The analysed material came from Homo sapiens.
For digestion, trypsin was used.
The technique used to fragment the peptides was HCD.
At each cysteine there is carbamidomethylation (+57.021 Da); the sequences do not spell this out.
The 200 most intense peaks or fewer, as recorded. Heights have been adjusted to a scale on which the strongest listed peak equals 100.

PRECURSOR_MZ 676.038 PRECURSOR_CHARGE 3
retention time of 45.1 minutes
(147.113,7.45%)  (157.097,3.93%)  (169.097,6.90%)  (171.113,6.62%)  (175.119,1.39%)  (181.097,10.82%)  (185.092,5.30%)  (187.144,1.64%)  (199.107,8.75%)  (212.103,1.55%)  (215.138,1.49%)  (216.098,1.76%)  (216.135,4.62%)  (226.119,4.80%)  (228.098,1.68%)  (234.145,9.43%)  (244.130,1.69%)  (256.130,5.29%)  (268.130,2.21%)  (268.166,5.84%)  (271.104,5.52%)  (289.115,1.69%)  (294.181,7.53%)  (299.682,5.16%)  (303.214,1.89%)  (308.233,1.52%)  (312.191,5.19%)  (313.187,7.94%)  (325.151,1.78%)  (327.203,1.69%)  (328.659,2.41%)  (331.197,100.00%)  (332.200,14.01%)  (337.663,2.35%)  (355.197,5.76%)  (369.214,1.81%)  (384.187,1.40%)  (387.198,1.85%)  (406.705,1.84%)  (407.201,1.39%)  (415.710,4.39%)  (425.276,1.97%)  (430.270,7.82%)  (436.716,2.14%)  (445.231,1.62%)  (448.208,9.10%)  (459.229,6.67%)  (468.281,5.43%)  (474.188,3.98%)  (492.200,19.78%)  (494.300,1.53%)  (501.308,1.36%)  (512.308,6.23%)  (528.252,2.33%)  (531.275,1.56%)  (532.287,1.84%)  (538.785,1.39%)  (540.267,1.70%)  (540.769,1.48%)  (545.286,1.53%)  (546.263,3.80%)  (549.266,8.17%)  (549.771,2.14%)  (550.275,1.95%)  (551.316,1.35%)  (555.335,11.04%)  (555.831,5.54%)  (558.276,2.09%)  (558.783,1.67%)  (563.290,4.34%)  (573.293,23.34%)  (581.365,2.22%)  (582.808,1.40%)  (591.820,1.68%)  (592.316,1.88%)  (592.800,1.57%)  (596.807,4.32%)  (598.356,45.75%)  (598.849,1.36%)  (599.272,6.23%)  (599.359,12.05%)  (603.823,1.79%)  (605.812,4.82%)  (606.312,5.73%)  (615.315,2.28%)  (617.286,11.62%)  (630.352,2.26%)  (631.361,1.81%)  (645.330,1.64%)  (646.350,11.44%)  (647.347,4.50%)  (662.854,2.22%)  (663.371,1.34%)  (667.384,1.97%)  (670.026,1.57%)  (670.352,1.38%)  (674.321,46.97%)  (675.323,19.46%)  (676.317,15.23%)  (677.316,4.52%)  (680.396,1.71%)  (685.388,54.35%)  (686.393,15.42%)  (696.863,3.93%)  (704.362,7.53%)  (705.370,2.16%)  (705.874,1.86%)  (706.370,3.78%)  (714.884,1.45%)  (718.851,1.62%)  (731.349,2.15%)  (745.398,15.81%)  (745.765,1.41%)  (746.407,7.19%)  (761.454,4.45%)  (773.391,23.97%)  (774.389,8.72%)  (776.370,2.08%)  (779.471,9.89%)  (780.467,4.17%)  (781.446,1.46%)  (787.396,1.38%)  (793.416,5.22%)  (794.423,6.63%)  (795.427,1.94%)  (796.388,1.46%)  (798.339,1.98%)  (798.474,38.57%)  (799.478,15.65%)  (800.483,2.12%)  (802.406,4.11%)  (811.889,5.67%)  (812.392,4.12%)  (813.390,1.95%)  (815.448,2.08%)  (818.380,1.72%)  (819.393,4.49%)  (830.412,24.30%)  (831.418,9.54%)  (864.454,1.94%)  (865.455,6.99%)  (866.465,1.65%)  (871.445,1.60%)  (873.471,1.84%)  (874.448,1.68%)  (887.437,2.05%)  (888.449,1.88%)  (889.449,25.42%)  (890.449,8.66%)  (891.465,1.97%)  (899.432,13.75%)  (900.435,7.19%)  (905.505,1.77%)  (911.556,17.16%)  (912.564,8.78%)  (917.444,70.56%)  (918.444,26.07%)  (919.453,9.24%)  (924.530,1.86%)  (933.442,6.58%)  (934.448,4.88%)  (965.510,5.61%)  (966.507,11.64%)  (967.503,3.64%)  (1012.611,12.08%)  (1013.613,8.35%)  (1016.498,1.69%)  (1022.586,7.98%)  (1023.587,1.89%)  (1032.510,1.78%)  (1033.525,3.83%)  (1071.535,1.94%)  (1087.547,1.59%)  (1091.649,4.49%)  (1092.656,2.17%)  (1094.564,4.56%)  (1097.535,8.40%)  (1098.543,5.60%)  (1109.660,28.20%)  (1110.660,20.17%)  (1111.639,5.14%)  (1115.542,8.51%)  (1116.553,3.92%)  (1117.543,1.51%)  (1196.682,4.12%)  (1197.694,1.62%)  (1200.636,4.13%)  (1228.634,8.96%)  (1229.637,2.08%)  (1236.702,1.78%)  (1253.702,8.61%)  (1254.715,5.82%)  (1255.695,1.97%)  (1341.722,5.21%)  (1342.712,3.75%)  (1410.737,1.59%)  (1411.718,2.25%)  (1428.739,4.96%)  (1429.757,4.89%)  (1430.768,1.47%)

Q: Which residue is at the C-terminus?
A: Lysine, symbol K.

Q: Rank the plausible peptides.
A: SRGGTSQVGSPTLLSPAVPSK 0.99

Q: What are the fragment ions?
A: 147.113 y1; 234.145 y2; 331.197 y3; 430.270 y4; 501.308 y5; 598.356 y6; 299.682 y6^2+; 685.388 y7; 798.474 y8; 911.556 y9; 1012.611 y10; 1109.660 y11; 555.335 y11^2+; 1196.682 y12; 598.849 y12^2+; 1253.702 y13; 459.229 b5; 546.263 b6; 674.321 b7; 337.663 b7^2+; 773.391 b8; 387.198 b8^2+; 830.412 b9; 415.710 b9^2+; 917.444 b10; 1115.542 b12; 558.276 b12^2+; 1228.634 b13; 1341.722 b14; 1428.739 b15; 714.884 b15^2+; 216.135 y2-H2O; 313.187 y3-H2O; 157.097 y3-H2O^2+; 667.384 y7-H2O; 781.446 y8-NH3; 1091.649 y11-H2O; 528.252 b6-H2O; 328.659 b7-H2O^2+; 406.705 b9-H2O^2+; 407.201 b9-NH3^2+; 899.432 b10-H2O; 1097.535 b12-H2O; 549.266 b12-H2O^2+; 605.812 b13-H2O^2+; 606.312 b13-NH3^2+; 662.854 b14-NH3^2+; 1410.737 b15-H2O; 1411.718 b15-NH3; 706.370 b15-NH3^2+; 745.398 a8; 889.449 a10; 1087.547 a12; 1200.636 a13; 670.026 precursor-H2O^3+; 670.352 precursor-NH3^3+; 169.097 PA internal; 171.113 AV internal; 181.097 PT-H2O internal; 185.092 SP internal; 187.144 TL-CO internal; 199.107 PT internal; 215.138 TL internal; 216.098 SQ internal; 226.119 VGS-H2O internal; 244.130 VGS internal; 256.130 SPA internal; 268.166 PAV internal; 294.181 PTL-H2O internal; 312.191 PTL internal; 355.197 SPAV internal; 369.214 LSPA internal; 425.276 PTLL internal; 512.308 PTLLS internal; 332.200 y3 isotope; 549.771 b12-H2O^2+ isotope; 550.275 b12-H2O^2+ 2nd isotope; 599.359 y6 isotope; 675.323 b7 isotope; 686.393 y7 isotope; 746.407 a8 isotope; 774.389 b8 isotope; 799.478 y8 isotope; 800.483 y8 2nd isotope; 831.418 b9 isotope; 890.449 a10 isotope; 900.435 b10-H2O isotope; 912.564 y9 isotope; 918.444 b10 isotope; 919.453 b10 2nd isotope; 1013.613 y10 isotope; 1092.656 y11-H2O isotope; 1098.543 b12-H2O isotope; 1110.660 y11 isotope; 1116.553 b12 isotope; 1197.694 y12 isotope; 1229.637 b13 isotope; 1254.715 y13 isotope